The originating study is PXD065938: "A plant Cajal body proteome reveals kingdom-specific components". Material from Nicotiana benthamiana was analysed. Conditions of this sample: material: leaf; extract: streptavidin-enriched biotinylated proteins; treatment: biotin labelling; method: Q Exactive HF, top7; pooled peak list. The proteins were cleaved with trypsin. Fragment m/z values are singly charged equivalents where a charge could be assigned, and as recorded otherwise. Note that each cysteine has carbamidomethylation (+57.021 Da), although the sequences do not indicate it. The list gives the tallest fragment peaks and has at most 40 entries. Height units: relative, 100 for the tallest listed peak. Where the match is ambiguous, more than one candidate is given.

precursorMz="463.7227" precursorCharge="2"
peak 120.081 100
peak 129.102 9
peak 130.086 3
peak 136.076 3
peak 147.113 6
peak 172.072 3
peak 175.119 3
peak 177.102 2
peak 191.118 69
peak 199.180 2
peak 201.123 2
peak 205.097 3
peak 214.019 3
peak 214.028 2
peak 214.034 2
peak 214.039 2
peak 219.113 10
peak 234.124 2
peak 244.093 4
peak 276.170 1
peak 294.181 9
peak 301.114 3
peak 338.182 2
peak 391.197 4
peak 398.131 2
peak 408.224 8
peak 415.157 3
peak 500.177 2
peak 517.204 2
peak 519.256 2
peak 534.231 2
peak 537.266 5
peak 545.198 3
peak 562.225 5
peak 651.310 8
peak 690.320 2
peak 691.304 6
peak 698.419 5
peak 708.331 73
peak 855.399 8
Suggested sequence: AFGNENFK 99%
Mods: none | Monoisotopic mass: 925.4294 Da | Explained intensity: 89% | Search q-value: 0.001 | Precursor neutral mass: 925.431 Da | Order taken from the database: none
Labelled peaks:
immonium F	120.08
y_1-H2O	129.10
y_1-NH3	130.09
y_1	147.11
internal-GN	172.07
internal-FG-CO	177.10
a_2	191.12
internal-FG	205.10
b_2	219.11
internal-NE	244.09
y_2-H2O	276.17
y_2	294.18
internal-GNE	301.11
y_3-NH3	391.20
y_3	408.22
internal-GNEN	415.16
y_4-H2O	519.26
y_4	537.27
y_5	651.31
y_6-H2O	690.32
y_6-NH3	691.30
y_6	708.33
y_7	855.40